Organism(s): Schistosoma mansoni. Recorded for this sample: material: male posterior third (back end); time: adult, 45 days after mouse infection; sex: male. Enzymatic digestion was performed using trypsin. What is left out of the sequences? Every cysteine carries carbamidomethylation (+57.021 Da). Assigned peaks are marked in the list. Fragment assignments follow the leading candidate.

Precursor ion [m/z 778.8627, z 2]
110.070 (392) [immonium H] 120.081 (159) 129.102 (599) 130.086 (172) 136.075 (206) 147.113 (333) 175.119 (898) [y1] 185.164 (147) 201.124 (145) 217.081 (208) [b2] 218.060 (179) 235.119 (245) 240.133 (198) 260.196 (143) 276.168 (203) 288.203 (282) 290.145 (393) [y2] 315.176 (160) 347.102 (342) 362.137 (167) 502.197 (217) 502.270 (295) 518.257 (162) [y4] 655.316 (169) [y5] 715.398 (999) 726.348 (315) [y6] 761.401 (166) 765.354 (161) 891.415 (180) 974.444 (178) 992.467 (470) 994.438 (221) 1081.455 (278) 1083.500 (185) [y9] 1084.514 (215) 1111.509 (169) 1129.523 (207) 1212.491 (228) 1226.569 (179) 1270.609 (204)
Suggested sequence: SEEKDELAHLN[+0.9840]DR
Assignment confidence: 99%
Lower-ranked matches: nothing close
Mods: deamidation on N11; Calculated mass: 1555.7114 Da; Share of listed intensity explained: 25%; Cleavages seen: 7 of 12; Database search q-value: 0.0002; Source protein: LTD domain-containing protein (A0A5K4FFR4); Location: 59-71; Order taken from the database: S1-E2, E3-K4, D5-L7, L10-N11